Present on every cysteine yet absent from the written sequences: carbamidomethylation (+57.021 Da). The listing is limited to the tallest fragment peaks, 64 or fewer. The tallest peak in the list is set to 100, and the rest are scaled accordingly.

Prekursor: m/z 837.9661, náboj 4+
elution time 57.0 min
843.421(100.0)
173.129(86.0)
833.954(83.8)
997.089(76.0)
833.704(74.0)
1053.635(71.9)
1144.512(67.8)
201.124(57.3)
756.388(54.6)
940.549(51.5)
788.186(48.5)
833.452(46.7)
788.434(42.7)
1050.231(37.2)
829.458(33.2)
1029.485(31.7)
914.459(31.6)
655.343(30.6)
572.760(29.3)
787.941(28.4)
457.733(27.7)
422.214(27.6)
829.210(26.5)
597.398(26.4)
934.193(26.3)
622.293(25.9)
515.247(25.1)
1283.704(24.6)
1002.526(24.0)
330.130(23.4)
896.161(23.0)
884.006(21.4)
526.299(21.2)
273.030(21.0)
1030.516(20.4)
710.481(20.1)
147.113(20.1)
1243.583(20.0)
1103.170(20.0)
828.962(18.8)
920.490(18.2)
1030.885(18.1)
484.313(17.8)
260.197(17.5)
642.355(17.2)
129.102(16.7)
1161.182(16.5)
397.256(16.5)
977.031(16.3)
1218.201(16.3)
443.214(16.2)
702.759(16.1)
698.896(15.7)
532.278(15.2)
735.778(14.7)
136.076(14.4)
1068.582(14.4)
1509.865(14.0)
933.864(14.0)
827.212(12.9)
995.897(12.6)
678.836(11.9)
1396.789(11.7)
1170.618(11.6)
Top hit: TVYSVLHTTPAILLKEIILVDDASTEEHLK
ID confidence: 0.99
Could also be: -
Theoretical neutral mass: 3347.8228 Da | Error: +3.7 ppm | Share of listed intensity explained: 77% | Backbone bonds with an ion: 23 of 29 | Protein match: Polypeptide N-acetylgalactosaminyltransferase 6 (GALNT6, Q8NCL4) | Residues: 196-225 | Precursor neutral mass: 3347.835 Da
What each peak is:
843.421(100.0) <y7>
173.129(86.0) <a2>
833.954(83.8) <precursor-NH3^4+ 13C>
997.089(76.0) <b18^2+>
833.704(74.0) <precursor-NH3^4+>
1053.635(71.9) <b19^2+>
1144.512(67.8) <y10>
201.124(57.3) <b2>
756.388(54.6) <y6>
940.549(51.5) <b17^2+>
788.186(48.5) <unknown>
833.452(46.7) <unknown>
788.434(42.7) <unknown>
1050.231(37.2) <unknown>
829.458(33.2) <unknown>
1029.485(31.7) <y9>
914.459(31.6) <y8>
655.343(30.6) <y5>
572.760(29.3) <y10^2+>
787.941(28.4) <unknown>
457.733(27.7) <y8^2+>
422.214(27.6) <y7^2+>
829.210(26.5) <unknown>
597.398(26.4) <unknown>
934.193(26.3) <y25^3+ 13C>
622.293(25.9) <y11^2+>
515.247(25.1) <y9^2+>
1283.704(24.6) <b12>
1002.526(24.0) <b9>
330.130(23.4) <int. VDD>
896.161(23.0) <y24^3+>
884.006(21.4) <b16^2+>
526.299(21.2) <y4>
273.030(21.0) <unknown>
1030.516(20.4) <unknown>
710.481(20.1) <unknown>
147.113(20.1) <y1>
1243.583(20.0) <y11>
1103.170(20.0) <b20^2+>
828.962(18.8) <unknown>
920.490(18.2) <y16^2+>
1030.885(18.1) <unknown>
484.313(17.8) <int. LLKE>
260.197(17.5) <y2>
642.355(17.2) <b12^2+>
129.102(16.7) <y1-H2O>
1161.182(16.5) <unknown>
397.256(16.5) <y3>
977.031(16.3) <y17^2+>
1218.201(16.3) <b22^2+>
443.214(16.2) <int. LVDD>
702.759(16.1) <b19^3+>
698.896(15.7) <b13^2+>
532.278(15.2) <b5-H2O>
735.778(14.7) <b20^3+>
136.076(14.4) <immonium Y>
1068.582(14.4) <unknown>
1509.865(14.0) <b14>
933.864(14.0) <y25^3+>
827.212(12.9) <unknown>
995.897(12.6) <y27^3+>
678.836(11.9) <y12^2+>
1396.789(11.7) <b13>
1170.618(11.6) <b11>

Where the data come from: The sample comes from Homo sapiens. Cleavage enzyme: trypsin. Fragmented by HCD.